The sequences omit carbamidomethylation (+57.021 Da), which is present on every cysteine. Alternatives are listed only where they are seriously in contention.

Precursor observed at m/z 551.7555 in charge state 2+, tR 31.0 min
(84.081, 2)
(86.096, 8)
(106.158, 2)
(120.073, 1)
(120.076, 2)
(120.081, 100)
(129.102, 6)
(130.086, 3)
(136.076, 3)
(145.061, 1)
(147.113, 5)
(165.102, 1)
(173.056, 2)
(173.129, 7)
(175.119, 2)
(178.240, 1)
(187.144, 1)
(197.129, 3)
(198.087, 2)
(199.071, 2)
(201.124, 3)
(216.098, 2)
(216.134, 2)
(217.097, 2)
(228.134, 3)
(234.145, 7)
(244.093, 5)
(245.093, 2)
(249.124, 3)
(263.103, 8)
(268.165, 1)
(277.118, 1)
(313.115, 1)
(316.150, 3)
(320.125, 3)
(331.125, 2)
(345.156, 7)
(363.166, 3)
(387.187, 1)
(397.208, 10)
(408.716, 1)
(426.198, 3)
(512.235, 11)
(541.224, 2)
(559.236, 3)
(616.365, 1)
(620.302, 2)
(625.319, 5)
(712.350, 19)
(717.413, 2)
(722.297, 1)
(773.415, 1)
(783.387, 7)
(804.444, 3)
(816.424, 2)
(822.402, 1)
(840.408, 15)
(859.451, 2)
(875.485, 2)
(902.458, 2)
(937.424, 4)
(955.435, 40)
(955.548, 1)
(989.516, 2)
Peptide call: FN[+0.9840]GASIDYSK, 99%
Modifications: deamidation on N2
Chemical formula: C49H71N11O18
Monoisotopic mass: 1101.4979 Da
Precursor error: -1.3 ppm
Matched intensity: 81%
Bonds covered: 9 of 9
Measured neutral mass: 1101.496 Da
Ions assigned: 84.081 = imm. K-NH3, 86.096 = imm. L/I, 120.081 = imm. F, 129.102 = y1-H2O, 130.086 = y1-NH3, 136.076 = imm. Y, 145.061 = N[+0.9840]G-CO internal, 147.113 = y1, 173.056 = N[+0.9840]G internal, 173.129 = SI-CO internal, 198.087 = GAS-H2O internal, 201.124 = SI internal, 216.098 = GAS internal, 216.134 = y2-H2O, 234.145 = y2, 244.093 = N[+0.9840]GA internal, 245.093 = b2-H2O, 263.103 = b2, 316.150 = SID internal, 320.125 = b3, 331.125 = N[+0.9840]GAS internal, 387.187 = ASID internal, 397.208 = y3, 512.235 = y4, 625.319 = y5, 712.350 = y6, 783.387 = y7, 822.402 = y8-H2O, 840.408 = y8, 937.424 = y9-H2O, 955.435 = y9

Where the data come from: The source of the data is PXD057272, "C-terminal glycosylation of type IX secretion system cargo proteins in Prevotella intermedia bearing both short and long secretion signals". The sample comes from Prevotella intermedia ATCC 25611 = DSM 20706. The study characterises C-terminal glycosylation and signal cleavage of type IX secretion system cargo proteins in Prevotella intermedia, which carry short or long C-terminal signal domains. Membrane and outer membrane vesicle fractions were partially deglycosylated, separated by SDS-PAGE into gel segments and analysed by LC-MS/MS; culture fluid proteins below 10 kDa were analysed to locate cleavage sites. Sample conditions: strain: ATCC 25611; medium: brain-heart infusion and tryptic soy broth with hemin, vitamin K and cysteine; time: 24 h growth. The digestion used trypsin. Acquired on Orbitrap Fusion Lumos with HCD.